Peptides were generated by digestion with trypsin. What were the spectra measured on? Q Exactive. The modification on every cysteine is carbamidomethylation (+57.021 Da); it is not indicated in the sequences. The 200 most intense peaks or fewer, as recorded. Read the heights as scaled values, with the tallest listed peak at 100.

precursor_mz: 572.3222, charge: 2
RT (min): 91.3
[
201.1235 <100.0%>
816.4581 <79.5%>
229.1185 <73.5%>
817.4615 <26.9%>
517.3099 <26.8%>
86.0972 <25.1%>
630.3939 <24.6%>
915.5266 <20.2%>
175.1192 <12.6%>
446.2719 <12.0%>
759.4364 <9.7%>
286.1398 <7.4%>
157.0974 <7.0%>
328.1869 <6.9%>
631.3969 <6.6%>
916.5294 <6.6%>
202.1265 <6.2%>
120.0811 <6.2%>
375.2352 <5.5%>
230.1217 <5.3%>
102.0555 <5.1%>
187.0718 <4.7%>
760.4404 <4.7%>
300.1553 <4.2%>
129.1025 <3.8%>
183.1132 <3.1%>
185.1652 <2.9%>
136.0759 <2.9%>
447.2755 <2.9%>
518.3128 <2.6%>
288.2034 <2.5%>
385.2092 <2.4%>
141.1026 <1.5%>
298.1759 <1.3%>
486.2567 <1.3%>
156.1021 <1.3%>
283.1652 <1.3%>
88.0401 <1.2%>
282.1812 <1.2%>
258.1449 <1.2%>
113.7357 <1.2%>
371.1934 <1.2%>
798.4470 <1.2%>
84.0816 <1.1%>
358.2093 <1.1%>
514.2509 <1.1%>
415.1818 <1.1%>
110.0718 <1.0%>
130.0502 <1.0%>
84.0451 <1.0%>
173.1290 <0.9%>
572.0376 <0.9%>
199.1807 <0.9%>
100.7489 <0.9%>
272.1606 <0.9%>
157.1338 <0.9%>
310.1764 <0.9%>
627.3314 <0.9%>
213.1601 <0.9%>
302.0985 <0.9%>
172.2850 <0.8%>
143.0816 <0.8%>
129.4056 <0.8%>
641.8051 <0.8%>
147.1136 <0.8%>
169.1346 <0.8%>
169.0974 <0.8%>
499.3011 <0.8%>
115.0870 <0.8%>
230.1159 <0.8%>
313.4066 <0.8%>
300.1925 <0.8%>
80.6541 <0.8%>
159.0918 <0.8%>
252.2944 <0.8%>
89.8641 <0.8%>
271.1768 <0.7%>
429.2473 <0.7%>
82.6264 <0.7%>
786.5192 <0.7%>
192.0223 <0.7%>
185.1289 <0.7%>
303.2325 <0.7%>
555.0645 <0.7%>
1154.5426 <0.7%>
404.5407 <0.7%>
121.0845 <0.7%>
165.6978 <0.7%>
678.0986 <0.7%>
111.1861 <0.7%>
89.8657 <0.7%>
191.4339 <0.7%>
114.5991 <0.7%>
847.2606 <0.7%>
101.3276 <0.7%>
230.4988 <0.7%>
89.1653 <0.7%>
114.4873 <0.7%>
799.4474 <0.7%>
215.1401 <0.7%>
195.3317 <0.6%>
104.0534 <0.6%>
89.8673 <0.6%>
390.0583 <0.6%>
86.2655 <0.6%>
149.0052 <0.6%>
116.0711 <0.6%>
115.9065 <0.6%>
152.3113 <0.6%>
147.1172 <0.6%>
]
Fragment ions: 175.1192: y1, 288.2034: y2, 375.2352: y3, 446.2719: y4, 517.3099: y5, 630.3939: y6, 759.4364: y7, 816.4581: y8, 915.5266: y9, 229.1185: b2, 328.1869: b3, 385.2092: b4, 514.2509: b5, 627.3314: b6, 271.1768: y2-NH3, 358.2093: y3-NH3, 429.2473: y4-NH3, 499.3011: y5-H2O, 798.4470: y8-H2O, 310.1764: b3-H2O, 88.0401: a1, 201.1235: a2, 300.1925: a3, 486.2567: a5, 115.0870: int. AA-CO, 129.1025: int. VG-CO, 143.0816: int. AA, 157.0974: int. VG, 157.1338: int. LA-CO, 185.1289: int. LA, 185.1652: int. LV-CO, 187.0718: int. GE, 213.1601: int. LV, 230.1159: int. AAS, 272.1606: int. ASI, 286.1398: int. VGE, 300.1553: int. GEL, 371.1934: int. GELA, 84.0451: imm. E-H2O, 86.0972: imm. L/I, 102.0555: imm. E, 202.1265: a2 isotope, 230.1217: b2 isotope, 447.2755: y4 isotope, 518.3128: y5 isotope, 631.3969: y6 isotope, 760.4404: y7 isotope, 799.4474: y8-H2O isotope, 817.4615: y8 isotope, 916.5294: y9 isotope
Best hit: DLVGELAASIR - 99%
Chemical formula: C49H86N14O17
Monoisotopic mass: 1142.6295 Da
Precursor neutral mass: 1142.630 Da
Residues whose order the peaks leave open: D1-L2